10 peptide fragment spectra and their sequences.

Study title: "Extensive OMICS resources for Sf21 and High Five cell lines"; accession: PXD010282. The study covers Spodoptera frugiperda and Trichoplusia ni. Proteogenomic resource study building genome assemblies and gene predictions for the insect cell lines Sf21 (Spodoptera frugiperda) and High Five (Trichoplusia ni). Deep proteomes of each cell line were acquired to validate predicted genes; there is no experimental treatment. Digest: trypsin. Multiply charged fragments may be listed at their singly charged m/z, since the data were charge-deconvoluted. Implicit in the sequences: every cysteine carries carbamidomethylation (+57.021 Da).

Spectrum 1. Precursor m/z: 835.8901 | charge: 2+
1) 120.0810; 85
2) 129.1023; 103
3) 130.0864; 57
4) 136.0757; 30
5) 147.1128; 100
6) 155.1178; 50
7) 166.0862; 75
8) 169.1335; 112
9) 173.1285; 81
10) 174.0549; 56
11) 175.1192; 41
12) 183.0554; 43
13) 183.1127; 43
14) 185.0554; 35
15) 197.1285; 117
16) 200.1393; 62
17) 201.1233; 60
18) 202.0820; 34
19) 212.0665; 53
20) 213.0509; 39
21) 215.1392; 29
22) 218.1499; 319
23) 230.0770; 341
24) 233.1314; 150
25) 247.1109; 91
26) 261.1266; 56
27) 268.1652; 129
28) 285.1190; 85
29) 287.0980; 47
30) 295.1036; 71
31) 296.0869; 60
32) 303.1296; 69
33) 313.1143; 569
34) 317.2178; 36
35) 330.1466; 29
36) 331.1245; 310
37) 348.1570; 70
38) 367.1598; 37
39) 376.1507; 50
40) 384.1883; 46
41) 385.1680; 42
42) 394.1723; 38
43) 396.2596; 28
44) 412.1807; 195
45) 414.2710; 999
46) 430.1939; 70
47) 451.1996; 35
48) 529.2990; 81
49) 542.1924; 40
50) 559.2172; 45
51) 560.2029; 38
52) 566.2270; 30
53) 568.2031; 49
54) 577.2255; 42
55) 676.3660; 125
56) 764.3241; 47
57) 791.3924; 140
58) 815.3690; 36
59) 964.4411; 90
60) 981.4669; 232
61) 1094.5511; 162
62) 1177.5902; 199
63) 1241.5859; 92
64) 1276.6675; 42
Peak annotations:
414.2710,y4
313.1143,b3-H2O
230.0770,b2
218.1499,y2
331.1245,b3
981.4669,y8
1177.5902,y10-CH4SO
412.1807,b4-H2O
1094.5511,y9
233.1314,internal M[+15.9949]I-CO
791.3924,y7
268.1652,internal PVA
676.3660,y6
197.1285,internal PV
169.1335,internal PV-CO
129.1023,y1-H2O
147.1128,y1
1241.5859,y10
247.1109,internal VM[+15.9949]
964.4411,y8-NH3
120.0810,imm(F)
529.2990,y5
348.1570,internal TVM[+15.9949]
430.1939,b4
303.1296,a3
200.1393,y2-H2O
201.1233,y2-NH3
130.0864,y1-NH3
261.1266,internal M[+15.9949]I
212.0665,b2-H2O
568.2031,internal W[+3.9949]DFD
559.2172,b5-H2O
577.2255,b5
213.0509,b2-NH3
560.2029,b5-NH3
317.2178,y3
451.1996,internal M[+15.9949]IW[+3.9949]
202.0820,a2
566.2270,internal M[+15.9949]IW[+3.9949]D
330.1466,internal TVM[+15.9949]-H2O
396.2596,y4-H2O
Assignment: DNTVM[+15.9949]IW[+3.9949]DFDPVAK
Certainty: 0.90
Mods: oxidation on M5 and oxidation to kynurenine on W7
Theoretical neutral mass: 1669.7658 Da

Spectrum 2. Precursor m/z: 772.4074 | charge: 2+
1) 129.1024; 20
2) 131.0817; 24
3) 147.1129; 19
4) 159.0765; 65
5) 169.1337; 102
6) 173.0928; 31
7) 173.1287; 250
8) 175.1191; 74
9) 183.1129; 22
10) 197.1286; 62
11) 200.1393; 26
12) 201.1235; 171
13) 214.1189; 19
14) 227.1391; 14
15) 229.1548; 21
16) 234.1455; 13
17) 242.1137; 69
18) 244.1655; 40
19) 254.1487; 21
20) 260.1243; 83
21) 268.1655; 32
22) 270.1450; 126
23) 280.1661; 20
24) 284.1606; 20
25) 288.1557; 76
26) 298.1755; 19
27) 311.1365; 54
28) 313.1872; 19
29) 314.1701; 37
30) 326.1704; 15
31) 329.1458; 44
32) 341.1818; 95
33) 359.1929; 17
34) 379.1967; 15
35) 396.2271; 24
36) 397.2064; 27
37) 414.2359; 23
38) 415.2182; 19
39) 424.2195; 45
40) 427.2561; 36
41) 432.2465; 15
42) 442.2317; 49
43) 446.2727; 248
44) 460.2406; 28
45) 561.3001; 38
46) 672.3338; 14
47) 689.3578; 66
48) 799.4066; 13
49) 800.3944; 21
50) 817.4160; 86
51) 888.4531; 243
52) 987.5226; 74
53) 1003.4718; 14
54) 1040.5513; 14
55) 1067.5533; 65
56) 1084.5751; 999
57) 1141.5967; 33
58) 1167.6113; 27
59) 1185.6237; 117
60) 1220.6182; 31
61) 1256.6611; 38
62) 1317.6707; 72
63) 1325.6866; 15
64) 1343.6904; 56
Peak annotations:
1084.5751,y10
173.1287,a2
446.2727,y4
888.4531,y8
201.1235,b2
270.1450,b3-H2O
1185.6237,y11
169.1337,internal PV-CO
341.1818,b4-H2O
817.4160,y7
260.1243,internal SAT
288.1557,b3
175.1191,y1
987.5226,y9
242.1137,internal SAT-H2O
689.3578,y6
1067.5533,y10-NH3
159.0765,internal SA
197.1286,internal PV
1343.6904,y13
442.2317,b5-H2O
561.3001,y5
1256.6611,y12
268.1655,internal PVA
173.0928,internal AT
460.2406,b5
1167.6113,y11-H2O
131.0817,internal SA-CO
396.2271,internal PVAQ
183.1129,b2-H2O
800.3944,y7-NH3
280.1661,internal TPV-H2O
298.1755,internal TPV
359.1929,b4
1325.6866,y13-H2O
432.2465,a5
672.3338,y6-NH3
799.4066,y7-H2O
Assignment: SLSATPVAQQN[+0.9840]GTLR
Certainty: 0.99
Mods: deamidation on N11
Theoretical neutral mass: 1542.8002 Da

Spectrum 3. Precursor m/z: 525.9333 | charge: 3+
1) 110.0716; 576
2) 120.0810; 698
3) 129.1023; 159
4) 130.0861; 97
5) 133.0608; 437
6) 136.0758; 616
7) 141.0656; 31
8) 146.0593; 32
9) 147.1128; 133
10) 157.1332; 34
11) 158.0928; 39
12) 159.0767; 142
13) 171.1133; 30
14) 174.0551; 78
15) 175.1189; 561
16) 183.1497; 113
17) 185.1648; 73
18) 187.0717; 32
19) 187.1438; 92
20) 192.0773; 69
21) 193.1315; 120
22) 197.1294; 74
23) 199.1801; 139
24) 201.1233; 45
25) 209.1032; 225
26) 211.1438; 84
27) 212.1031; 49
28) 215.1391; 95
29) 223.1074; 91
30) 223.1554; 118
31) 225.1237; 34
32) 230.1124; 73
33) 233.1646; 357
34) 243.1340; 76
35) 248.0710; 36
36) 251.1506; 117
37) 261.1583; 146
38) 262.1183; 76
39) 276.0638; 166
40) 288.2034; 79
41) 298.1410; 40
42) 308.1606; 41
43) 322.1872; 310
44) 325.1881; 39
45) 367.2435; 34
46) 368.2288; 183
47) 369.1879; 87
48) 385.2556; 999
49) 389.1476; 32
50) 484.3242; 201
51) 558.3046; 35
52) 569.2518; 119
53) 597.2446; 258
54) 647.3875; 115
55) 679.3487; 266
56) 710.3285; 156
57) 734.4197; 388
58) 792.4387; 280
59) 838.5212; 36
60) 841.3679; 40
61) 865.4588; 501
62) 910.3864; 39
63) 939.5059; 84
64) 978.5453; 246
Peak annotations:
385.2556,y3
136.0758,imm(Y)
110.0716,imm(H)
175.1189,y1
865.4588,y7
734.4197,y6
322.1872,internal LAH
597.2446,b5
978.5453,y8
209.1032,internal AH
484.3242,y4
368.2288,y3-NH3
276.0638,b2
710.3285,b6
193.1315,y3++
569.2518,a5
223.1554,internal HI-CO
251.1506,internal HI
647.3875,y5
183.1497,internal PI-CO
211.1438,internal PI
288.2034,y2
197.1294,internal VP
841.3679,b7
910.3864,b8-H2O
158.0928,y1-NH3
248.0710,a2
558.3046,y9++
367.2435,y3-H2O
389.1476,b3
Assignment: DCLAHIMSYVPIR via the M+1 peak
Certainty: 0.99
Mods: only the fixed ones
Theoretical neutral mass: 1573.7745 Da

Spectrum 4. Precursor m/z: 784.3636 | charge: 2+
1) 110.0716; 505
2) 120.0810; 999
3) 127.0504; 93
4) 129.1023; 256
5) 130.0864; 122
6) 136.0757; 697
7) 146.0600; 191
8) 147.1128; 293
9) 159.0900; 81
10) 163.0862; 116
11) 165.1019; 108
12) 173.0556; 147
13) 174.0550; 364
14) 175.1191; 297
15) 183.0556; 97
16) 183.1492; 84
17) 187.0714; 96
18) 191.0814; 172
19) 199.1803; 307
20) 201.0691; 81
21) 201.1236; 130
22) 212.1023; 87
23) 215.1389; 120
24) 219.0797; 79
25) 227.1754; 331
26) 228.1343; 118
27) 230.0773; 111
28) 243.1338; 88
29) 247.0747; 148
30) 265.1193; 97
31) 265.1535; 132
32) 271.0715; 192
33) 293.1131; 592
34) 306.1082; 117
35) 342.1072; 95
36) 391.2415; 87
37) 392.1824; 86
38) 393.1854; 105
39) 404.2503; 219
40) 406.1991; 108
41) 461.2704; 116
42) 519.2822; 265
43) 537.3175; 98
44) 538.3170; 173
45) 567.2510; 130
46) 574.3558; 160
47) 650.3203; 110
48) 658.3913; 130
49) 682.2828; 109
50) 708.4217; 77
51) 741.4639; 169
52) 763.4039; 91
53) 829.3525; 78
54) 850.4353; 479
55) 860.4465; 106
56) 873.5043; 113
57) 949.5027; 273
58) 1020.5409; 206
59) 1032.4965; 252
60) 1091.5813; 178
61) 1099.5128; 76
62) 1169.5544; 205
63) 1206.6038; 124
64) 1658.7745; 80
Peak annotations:
147.1128,y1
129.1023,y1-H2O
1091.5813,y10
574.3558,y5
247.0747,b2
1206.6038,y11
130.0864,y1-NH3
461.2704,y4
873.5043,y8
219.0797,a2
Assignment: MDNDSMDAILNSIK via the M+1 peak
Certainty: 0.90
Mods: none
Theoretical neutral mass: 1565.7065 Da

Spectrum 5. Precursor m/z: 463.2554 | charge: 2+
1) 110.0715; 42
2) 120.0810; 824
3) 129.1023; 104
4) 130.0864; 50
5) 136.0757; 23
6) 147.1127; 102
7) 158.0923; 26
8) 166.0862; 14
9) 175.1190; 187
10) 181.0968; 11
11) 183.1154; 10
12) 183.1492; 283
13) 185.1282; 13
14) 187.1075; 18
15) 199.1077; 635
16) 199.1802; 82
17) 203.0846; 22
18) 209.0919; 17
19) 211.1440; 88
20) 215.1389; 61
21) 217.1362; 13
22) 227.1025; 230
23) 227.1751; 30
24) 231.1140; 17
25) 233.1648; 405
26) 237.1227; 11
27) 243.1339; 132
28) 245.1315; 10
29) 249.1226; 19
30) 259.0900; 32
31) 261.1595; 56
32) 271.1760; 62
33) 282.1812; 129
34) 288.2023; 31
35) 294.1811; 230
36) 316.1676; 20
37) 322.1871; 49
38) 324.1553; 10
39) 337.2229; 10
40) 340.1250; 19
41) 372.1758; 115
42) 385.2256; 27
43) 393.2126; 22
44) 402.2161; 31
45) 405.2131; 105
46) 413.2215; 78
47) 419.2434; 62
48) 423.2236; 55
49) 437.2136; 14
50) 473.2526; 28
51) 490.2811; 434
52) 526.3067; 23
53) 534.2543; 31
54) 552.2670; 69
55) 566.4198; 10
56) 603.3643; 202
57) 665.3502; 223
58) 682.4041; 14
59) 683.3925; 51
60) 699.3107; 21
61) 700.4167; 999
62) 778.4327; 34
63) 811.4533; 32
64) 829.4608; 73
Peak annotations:
120.0810,imm(F)
233.1648,a2
294.1811,y2
665.3502,y5
372.1758,internal LEE
405.2131,y3-H2O
129.1023,y1-H2O
147.1127,y1
552.2670,y4
261.1595,b2
423.2236,y3
130.0864,y1-NH3
778.4327,y6
534.2543,y4-H2O
Assignment: FILEEFK
Certainty: 0.99
Mods: none
Theoretical neutral mass: 924.4957 Da

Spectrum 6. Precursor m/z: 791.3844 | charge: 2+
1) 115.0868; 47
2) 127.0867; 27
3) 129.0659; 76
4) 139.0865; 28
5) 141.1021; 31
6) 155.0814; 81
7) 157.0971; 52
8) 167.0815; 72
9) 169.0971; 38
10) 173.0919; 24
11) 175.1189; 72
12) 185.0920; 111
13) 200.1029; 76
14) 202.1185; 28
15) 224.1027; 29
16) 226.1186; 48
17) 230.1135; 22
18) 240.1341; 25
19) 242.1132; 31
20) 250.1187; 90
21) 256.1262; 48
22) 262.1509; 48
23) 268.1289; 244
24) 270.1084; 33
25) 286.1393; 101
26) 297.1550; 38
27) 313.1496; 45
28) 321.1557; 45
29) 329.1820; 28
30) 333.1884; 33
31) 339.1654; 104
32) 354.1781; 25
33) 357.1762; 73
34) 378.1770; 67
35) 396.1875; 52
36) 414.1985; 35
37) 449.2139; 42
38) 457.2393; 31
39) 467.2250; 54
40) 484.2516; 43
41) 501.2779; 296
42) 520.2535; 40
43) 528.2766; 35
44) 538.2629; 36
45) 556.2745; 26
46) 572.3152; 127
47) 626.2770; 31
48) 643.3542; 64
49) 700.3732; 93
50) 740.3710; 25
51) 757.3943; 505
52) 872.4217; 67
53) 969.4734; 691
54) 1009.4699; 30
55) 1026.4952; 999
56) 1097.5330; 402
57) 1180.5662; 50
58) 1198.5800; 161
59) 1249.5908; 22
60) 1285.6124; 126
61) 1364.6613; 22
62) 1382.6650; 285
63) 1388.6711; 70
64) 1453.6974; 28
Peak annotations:
1026.4952,y12
969.4734,y11
757.3943,y9
1097.5330,y13
501.2779,y5
1382.6650,y16
268.1289,internal PST-H2O
1198.5800,y14
572.3152,y6
1285.6124,y15
185.0920,internal PS
286.1393,internal PST
700.3732,y8
155.0814,internal GP
129.0659,b2
200.1029,b3
357.1762,internal APST
167.0815,internal PS-H2O
175.1189,y1
872.4217,y10
643.3542,y7
467.2250,b6-H2O
157.0971,internal PS-CO
1180.5662,y14-H2O
262.1509,y2
226.1186,internal AGP
484.2516,y5-NH3
169.0971,internal AP
297.1550,b4
538.2629,b7-H2O
414.1985,internal PSTAG
528.2766,a7
333.1884,y3
270.1084,internal GPD
141.1021,internal AP-CO
1009.4699,y12-NH3
1453.6974,y17
127.0867,internal GP-CO
556.2745,b7
240.1341,internal AAP
740.3710,y9-NH3
173.0919,internal TA
1364.6613,y16-H2O
230.1135,internal TAG
1249.5908,b16
Assignment: GAAPSTAGPDGGAAPAASR
Certainty: 0.99
Mods: none
Theoretical neutral mass: 1580.7543 Da

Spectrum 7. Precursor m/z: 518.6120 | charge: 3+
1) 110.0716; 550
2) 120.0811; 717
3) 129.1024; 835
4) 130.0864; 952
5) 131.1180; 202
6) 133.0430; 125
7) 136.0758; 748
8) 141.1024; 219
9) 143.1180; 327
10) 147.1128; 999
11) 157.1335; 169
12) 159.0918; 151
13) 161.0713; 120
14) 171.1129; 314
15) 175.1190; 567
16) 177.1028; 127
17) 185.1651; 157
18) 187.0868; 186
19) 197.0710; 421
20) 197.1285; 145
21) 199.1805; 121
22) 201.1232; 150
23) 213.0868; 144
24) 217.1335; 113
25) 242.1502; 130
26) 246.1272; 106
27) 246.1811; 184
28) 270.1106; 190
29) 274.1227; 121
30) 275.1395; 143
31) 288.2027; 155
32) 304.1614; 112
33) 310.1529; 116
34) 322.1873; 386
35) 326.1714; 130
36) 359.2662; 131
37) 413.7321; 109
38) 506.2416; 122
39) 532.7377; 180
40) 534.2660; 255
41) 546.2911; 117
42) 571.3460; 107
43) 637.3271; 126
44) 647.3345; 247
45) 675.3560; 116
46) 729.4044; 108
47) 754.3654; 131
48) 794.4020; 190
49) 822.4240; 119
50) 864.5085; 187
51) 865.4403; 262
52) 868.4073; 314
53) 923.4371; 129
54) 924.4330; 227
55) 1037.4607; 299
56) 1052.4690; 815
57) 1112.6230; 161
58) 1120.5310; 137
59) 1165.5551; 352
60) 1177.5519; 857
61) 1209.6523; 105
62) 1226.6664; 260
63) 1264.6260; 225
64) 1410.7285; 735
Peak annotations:
147.1128,y1
130.0864,y1-NH3
1177.5519,b9-H2O
129.1024,y1-H2O
120.0811,imm(F)
110.0716,imm(H)
1226.6664,y10
864.5085,y7
246.1811,y2
1112.6230,y9
159.0918,imm(W)
359.2662,y3
326.1714,internal PDL
310.1529,b2-H2O
571.3460,y5
Assignment: [+27.9949]-LWNTFHRPDLVK
Certainty: 0.85
Mods: formylation on the N-terminus
Theoretical neutral mass: 1552.8150 Da

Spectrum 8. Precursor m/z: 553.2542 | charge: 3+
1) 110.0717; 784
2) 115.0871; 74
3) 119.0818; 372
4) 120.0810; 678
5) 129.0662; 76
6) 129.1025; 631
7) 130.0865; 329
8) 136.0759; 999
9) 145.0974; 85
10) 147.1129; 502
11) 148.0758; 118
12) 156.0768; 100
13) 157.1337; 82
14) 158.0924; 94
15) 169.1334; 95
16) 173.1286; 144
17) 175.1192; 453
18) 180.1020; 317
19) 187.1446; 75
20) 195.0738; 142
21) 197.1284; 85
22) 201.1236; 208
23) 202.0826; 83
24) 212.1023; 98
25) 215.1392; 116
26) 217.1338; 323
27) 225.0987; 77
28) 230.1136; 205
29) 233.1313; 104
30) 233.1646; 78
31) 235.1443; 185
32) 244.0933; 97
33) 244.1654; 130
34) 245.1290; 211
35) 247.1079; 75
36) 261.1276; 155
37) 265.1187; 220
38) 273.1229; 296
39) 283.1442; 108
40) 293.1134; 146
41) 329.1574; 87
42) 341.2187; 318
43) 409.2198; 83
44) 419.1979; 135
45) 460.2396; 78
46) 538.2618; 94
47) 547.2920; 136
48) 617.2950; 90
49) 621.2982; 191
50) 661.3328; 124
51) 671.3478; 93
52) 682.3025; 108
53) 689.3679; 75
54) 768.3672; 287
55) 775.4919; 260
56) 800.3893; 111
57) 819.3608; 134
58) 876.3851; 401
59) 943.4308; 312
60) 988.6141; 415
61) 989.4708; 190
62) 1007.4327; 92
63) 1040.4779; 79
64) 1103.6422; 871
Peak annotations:
136.0759,imm(Y)
110.0717,imm(H)
120.0810,imm(F)
129.1025,y1-H2O
147.1129,y1
876.3851,y7
130.0865,y1-NH3
180.1020,y3-H2O++
230.1136,b2
989.4708,y8
819.3608,y6
682.3025,y5
212.1023,b2-H2O
Assignment: TQEYFLGHW[+31.9898]STEK
Certainty: 0.85
Mods: dioxidation on W9
Theoretical neutral mass: 1656.7420 Da

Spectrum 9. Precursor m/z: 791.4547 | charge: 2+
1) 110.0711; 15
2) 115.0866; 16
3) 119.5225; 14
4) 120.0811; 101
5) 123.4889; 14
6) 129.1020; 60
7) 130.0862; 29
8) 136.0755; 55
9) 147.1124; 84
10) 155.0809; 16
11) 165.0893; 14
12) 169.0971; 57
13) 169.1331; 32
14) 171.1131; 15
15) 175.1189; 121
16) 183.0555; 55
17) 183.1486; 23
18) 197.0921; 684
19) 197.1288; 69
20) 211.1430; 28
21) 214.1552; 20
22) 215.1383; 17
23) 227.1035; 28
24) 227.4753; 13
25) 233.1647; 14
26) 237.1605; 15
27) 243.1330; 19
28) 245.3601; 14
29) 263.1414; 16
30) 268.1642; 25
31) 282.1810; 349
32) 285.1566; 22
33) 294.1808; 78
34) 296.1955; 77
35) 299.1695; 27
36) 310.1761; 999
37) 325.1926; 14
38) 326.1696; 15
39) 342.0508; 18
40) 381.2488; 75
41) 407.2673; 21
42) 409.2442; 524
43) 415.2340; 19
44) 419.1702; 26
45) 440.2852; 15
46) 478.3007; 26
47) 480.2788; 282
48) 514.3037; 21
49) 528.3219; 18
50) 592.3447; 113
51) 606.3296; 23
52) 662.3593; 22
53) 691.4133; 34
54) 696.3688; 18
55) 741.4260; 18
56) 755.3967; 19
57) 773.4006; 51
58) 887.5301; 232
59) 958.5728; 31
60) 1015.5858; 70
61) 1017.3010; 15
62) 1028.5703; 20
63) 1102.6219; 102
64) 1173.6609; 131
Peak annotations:
310.1761,b3
197.0921,b2
409.2442,b4
282.1810,a3
480.2788,b5
887.5301,y8
1173.6609,y12
592.3447,y5
1102.6219,y11
120.0811,imm(F)
147.1124,y1
294.1808,y2
296.1955,internal PVV
381.2488,a4
1015.5858,y10
197.1288,internal PV
129.1020,y1-H2O
169.0971,a2
691.4133,y6
169.1331,internal PV-CO
958.5728,y9
130.0862,y1-NH3
211.1430,internal PL
299.1695,internal NAL
478.3007,y4
268.1642,internal APV
606.3296,b7-H2O
183.1486,internal PL-CO
285.1566,internal VNA
407.2673,y3
171.1131,internal VA
Assignment: [+27.9949]-APLVASGAPVVNALFK
Certainty: 0.90
Mods: formylation on the N-terminus
Theoretical neutral mass: 1580.8926 Da

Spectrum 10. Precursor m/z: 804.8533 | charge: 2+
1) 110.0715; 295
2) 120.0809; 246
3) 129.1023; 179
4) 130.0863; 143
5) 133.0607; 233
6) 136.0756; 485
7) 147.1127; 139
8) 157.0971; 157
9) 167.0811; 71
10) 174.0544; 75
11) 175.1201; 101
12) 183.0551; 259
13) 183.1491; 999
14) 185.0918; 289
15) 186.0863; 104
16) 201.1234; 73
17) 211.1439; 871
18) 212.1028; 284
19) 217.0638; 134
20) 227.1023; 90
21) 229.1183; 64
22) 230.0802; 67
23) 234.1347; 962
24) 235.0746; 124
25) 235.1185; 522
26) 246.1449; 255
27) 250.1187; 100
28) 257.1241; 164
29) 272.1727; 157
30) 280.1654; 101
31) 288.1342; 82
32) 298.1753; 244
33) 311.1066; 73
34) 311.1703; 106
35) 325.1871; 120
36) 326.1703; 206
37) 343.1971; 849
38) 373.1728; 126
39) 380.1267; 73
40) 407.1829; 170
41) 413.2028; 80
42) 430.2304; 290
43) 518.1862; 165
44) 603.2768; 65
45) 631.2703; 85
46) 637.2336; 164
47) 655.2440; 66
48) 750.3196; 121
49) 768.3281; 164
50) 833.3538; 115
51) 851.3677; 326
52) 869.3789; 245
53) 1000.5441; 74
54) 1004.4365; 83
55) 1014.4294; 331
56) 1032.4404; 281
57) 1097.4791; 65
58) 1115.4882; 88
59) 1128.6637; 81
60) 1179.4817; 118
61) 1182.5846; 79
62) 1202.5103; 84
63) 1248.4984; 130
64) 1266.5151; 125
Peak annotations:
183.1491,internal PL-CO
211.1439,internal PL
343.1971,y3
235.1185,b2
136.0756,imm(Y)
1014.4294,b8-H2O
851.3677,b7-H2O
110.0715,imm(H)
430.2304,y4
185.0918,internal SP
1032.4404,b8
246.1449,y2
869.3789,b7
298.1753,internal SPL
133.0607,y1
326.1703,y3-NH3
407.1829,b3-H2O
518.1862,internal PW[+3.9949]DD
637.2336,b5-H2O
768.3281,b6
157.0971,internal SP-CO
217.0638,internal M[+15.9949]S-H2O
1248.4984,b10-H2O
1266.5151,b10
235.0746,internal M[+15.9949]S
750.3196,b6-H2O
325.1871,y3-H2O
1179.4817,b9
280.1654,internal SPL-H2O
631.2703,internal PW[+3.9949]DDI
1202.5103,b10-CH4SO
288.1342,internal PW[+3.9949]
413.2028,y4-NH3
311.1066,internal YM[+15.9949]
167.0811,internal SP-H2O
655.2440,b5
229.1183,y2-NH3
Assignment: HPW[+3.9949]DDITYM[+15.9949]SPLN
Certainty: 0.90
Mods: oxidation to kynurenine on W3 and oxidation on M9
Theoretical neutral mass: 1607.6926 Da